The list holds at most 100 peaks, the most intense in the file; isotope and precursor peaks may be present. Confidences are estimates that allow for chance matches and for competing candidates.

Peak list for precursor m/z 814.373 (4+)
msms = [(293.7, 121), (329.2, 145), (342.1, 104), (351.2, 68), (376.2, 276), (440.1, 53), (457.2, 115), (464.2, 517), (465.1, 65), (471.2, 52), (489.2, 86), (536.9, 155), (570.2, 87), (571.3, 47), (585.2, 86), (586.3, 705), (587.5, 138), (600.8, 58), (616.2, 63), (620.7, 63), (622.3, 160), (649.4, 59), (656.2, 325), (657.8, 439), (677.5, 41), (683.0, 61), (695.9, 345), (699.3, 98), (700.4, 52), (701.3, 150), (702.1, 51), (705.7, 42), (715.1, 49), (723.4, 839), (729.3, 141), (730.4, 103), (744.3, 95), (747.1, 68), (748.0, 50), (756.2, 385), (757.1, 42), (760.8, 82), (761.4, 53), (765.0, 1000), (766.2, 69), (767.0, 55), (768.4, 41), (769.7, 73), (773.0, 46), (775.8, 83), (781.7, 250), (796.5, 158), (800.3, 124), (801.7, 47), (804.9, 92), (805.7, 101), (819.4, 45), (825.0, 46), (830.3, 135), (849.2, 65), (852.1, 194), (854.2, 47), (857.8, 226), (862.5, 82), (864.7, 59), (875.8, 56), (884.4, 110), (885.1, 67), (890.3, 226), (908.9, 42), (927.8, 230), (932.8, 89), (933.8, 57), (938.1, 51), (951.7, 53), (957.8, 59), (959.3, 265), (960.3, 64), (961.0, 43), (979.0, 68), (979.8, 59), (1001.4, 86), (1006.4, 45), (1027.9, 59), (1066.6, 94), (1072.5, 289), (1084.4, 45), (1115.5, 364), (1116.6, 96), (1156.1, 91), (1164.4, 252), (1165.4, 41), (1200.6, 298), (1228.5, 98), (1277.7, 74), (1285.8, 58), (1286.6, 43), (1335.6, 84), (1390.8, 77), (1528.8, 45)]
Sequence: [+229.1629]-SEPLPTFNQFS[+79.9663]PIS[+79.9663]S[+79.9663]PEPEDPIK[+229.1629]
Reliability: 98%
PTMs: a TMT 6/10/11-plex tag on the N-terminus, phosphorylation on S11, phosphorylation on S14, phosphorylation on S15 and a TMT 6/10/11-plex tag on K23; Calculated mass: 3253.4680 Da; Protein: Zinc finger protein 592 (ZNF592, Q92610)
Ion assignments: 293.7 y3(2+) | 351.2 y4(2+) | 376.2 y1 | 464.2 y6(2+) | 489.2 y2 | 586.3 y3 | 587.5 y3 iso1 | 656.2 b4 | 695.9 b10(2+) | 701.3 y4 | 702.1 y4 iso1 | 744.3 y10(2+) | 800.3 y12-H3PO4(2+) | 830.3 y5 | 884.4 b13(2+) | 932.8 y13(2+) | 1001.4 b7 | 1006.4 y14(2+) | 1115.5 b8 | 1116.6 b8 iso1 | 1164.4 b17(2+) or b18-H3PO4(2+) | 1228.5 b19-H3PO4(2+) | 1390.8 b10

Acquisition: Sample from Homo sapiens. Experimental condition: strain: HEK293T; material: cells; extract: phosphopeptide enrichment (Fe-NTA); fraction: 4. Peptides were generated by digestion with trypsin. Run on Orbitrap Fusion Lumos, fragmented with CID. Low-resolution MS/MS; allow 0.5 m/z on fragment masses.